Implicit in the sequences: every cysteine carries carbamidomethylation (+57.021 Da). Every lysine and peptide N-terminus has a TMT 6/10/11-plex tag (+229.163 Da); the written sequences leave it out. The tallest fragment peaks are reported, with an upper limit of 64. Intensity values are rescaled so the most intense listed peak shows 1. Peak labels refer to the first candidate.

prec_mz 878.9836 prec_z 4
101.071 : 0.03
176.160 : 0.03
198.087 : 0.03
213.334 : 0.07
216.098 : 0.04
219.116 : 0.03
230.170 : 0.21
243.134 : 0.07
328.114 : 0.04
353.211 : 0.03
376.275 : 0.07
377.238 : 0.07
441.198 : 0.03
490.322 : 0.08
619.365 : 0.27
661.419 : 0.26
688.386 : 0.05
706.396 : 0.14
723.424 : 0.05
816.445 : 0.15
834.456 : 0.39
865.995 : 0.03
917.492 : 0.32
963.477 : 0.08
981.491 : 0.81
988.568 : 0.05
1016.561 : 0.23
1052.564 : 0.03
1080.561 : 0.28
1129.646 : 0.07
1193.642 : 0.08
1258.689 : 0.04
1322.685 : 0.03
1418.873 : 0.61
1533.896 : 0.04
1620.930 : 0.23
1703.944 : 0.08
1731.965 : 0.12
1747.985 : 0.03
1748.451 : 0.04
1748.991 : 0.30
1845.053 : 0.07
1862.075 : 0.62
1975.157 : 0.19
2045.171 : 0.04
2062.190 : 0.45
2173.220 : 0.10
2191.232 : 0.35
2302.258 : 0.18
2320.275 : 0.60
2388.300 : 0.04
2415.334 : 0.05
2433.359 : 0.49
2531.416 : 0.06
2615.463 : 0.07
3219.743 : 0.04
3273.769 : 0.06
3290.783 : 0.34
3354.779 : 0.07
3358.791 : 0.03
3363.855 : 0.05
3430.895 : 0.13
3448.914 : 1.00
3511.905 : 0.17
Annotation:
| m/z | ion |
|---|---|
| 376.275 | y(1) |
| 661.419 | y(3) |
| 1418.873 | y(8) |
| 1533.896 | y(9) |
| 1620.930 | y(10) |
| 1748.991 | y(11) |
| 1862.075 | y(12) |
| 1975.157 | y(13) |
| 2062.190 | y(14) |
| 2191.232 | y(15) |
| 2320.275 | y(16) |
| 2433.359 | y(17) |
| 377.238 | b(1) |
| 490.322 | b(2) |
| 619.365 | b(3) |
| 706.396 | b(4) |
| 834.456 | b(5) |
| 981.491 | b(6) |
| 1080.561 | b(7) |
| 1193.642 | b(8) |
| 1322.685 | b(9) |
| 1731.965 | y(11)-NH3 |
| 865.995 | y(11)-H2O(2+) |
| 1845.053 | y(12)-NH3 |
| 2045.171 | y(14)-NH3 |
| 2173.220 | y(15)-H2O |
| 2302.258 | y(16)-H2O |
| 2415.334 | y(17)-H2O |
| 2615.463 | y(19)-CH4SO |
| 688.386 | b(4)-H2O |
| 816.445 | b(5)-H2O |
| 917.492 | b(6)-CH4SO |
| 963.477 | b(6)-H2O |
| 1016.561 | b(7)-CH4SO |
| 1129.646 | b(8)-CH4SO |
| 1258.689 | b(9)-CH4SO |
| 2388.300 | b(17)-CH4SO |
| 1052.564 | a(7) |
| 198.087 | int. SQ-H2O |
| 216.098 | int. SQ |
| 243.134 | int. LE |
| 101.071 | imm. Q |
| 230.170 | intact tag |
What it could be:
1. FLESQM[Oxidation]VIEESILQSDKALTDREK, 0.99
PTMs: oxidation on M6; Formula: C145[13C]12H261N34[15N]3O50S; Theoretical neutral mass: 3511.9052 Da; Intensity explained: 77%; Backbone bonds with an ion: 18 of 23; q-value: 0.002; Protein match: Guanylate-binding protein 6 (GBP6, Q6ZN66); Protein positions: 463-486; Taxon: Homo sapiens; Neutral mass: 3511.905 Da; Stretches of unproven order: K17-D21, R22-E23

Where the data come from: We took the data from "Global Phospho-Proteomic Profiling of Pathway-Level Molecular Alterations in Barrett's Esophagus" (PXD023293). Species of origin: Homo sapiens. Conditions of this sample: material: esophageal biopsy; multiplexed: Barrett's esophagus, paired adjacent normal and non-Barrett's control biopsies. For digestion, trypsin was used. The instrument used was Q Exactive HF-X. Processing: isotope clusters collapsed and converted to charge 1; other peaks left as measured.